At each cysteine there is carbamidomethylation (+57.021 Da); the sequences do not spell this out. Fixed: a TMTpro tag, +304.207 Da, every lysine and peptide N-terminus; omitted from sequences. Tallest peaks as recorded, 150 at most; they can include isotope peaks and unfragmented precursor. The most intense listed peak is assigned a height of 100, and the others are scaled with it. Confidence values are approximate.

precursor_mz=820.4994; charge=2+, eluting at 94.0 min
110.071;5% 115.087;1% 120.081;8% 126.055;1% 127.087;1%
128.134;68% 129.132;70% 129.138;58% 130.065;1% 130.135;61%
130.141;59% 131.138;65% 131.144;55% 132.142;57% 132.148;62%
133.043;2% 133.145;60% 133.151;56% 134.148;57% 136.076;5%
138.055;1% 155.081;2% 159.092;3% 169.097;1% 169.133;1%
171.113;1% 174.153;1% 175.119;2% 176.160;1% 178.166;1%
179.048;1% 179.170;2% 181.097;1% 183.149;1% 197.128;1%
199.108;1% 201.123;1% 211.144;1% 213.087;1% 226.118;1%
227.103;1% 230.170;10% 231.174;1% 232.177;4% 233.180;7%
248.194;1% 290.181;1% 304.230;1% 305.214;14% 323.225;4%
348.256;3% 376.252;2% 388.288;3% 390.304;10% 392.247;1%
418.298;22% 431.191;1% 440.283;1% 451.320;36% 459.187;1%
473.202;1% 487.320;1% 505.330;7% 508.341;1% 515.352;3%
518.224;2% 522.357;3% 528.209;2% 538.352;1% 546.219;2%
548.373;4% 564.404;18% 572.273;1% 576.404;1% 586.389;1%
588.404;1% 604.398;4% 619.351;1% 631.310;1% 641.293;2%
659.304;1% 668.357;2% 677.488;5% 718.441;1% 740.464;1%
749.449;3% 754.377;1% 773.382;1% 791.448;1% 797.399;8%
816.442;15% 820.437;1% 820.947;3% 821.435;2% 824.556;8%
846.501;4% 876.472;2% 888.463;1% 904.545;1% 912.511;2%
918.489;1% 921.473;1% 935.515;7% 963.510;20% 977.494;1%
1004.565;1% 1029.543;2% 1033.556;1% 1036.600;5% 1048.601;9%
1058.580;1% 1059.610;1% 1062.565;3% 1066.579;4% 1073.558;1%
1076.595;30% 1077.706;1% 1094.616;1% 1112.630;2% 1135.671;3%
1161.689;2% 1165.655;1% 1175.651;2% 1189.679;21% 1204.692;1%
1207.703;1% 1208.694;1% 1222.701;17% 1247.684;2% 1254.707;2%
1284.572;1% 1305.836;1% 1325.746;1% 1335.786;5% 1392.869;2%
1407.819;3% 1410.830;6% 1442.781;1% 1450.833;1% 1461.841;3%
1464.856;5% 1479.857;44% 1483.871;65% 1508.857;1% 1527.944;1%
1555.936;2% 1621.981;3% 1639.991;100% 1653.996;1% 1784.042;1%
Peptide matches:
1. ISVN[Ammonia-loss]DFIIK: 50%
2. other: 50%
Labelled peaks: 1639.991 (prec), 129.132 (tag reporter), 128.134 (tag reporter), 131.138 (tag reporter), 132.148 (tag reporter), 130.135 (tag reporter), 133.145 (tag reporter), 130.141 (tag reporter), 129.138 (tag reporter), 134.148 (tag reporter), 132.142 (tag reporter), 133.151 (tag reporter), 131.144 (tag reporter), 451.320 (y1), 1076.595 (b7), 418.298 (b1), 1189.679 (b8), 963.510 (b6), 564.404 (y2), 1222.701 (y8), 816.442 (b5), 305.214 (intact tag), 390.304 (a1), 1048.601 (a7), 824.556 (y4), 120.081 (imm(F)), 505.330 (b2), 935.515 (a6), 1036.600 (y6), 677.488 (y3), 604.398 (b3), 1135.671 (y7), 1161.689 (a8), 586.389 (b3-H2O), 473.202 (internal N[Ammonia-loss]DFI), 576.404 (a3), 459.187 (internal VN[Ammonia-loss]DF), 487.320 (b2-H2O), 1204.692 (y8-H2O), 1058.580 (b7-H2O)

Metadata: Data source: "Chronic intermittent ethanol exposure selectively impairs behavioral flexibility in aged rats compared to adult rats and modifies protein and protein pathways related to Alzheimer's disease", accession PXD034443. Organism(s): Rattus norvegicus. Experimental condition: material: hippocampus; time: aged (70 weeks old at start); tmt mix: ethanol gavage and water gavage rats; fraction: 16. Enzymatic digestion was performed using trypsin. Instrument: Q Exactive HF.